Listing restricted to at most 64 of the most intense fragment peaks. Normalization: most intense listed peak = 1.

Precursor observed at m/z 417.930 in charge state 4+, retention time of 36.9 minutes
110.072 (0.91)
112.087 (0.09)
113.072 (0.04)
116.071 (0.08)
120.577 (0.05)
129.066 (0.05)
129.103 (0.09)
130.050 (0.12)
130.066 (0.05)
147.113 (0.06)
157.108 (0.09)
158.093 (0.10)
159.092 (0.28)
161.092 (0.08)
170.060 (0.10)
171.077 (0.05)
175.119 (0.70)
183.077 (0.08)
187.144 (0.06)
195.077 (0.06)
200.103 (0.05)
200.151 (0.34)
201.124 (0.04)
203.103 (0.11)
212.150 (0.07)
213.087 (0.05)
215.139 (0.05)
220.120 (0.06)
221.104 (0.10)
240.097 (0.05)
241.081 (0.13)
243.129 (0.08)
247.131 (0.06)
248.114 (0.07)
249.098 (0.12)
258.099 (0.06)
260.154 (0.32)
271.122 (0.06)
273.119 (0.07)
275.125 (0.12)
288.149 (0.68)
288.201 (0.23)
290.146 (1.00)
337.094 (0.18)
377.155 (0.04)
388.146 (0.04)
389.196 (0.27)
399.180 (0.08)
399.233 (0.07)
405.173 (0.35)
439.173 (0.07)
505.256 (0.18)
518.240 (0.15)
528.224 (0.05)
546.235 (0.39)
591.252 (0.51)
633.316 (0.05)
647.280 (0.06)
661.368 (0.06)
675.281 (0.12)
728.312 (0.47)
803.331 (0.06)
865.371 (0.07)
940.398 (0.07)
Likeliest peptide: RMEEEQHHWDDR with an M+1 precursor - 90%
Mods: none
Elemental formula: C68H98N24O24S
Source protein: Zinc finger RNA-binding protein (ZFR, Q96KR1)
Organism: Homo sapiens
Precursor neutral mass: 1667.691 Da (M+1 peak)
Order taken from the database: R1-M2
Fragment ions:
m/z 110.072: imm. H
m/z 112.087: imm. R-NH3
m/z 157.108: y1-H2O
m/z 158.093: y1-NH3
m/z 159.092: imm. W
m/z 175.119: y1
m/z 247.131: internal HH-CO
m/z 260.154: a2
m/z 271.122: b2-NH3
m/z 273.119: y2-NH3
m/z 275.125: internal HH
m/z 288.149: b2
m/z 290.146: y2
m/z 388.146: y3-NH3
m/z 389.196: a3
m/z 399.180: b3-H2O
m/z 405.173: y3
m/z 439.173: internal HWD
m/z 518.240: a4
m/z 528.224: b4-H2O
m/z 546.235: b4
m/z 591.252: y4
m/z 647.280: a5
m/z 675.281: b5
m/z 728.312: y5
m/z 803.331: b6
m/z 865.371: y6
m/z 940.398: b7

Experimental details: The sample under study is from Homo sapiens. Digested with trypsin. The peptide ions were fragmented by HCD.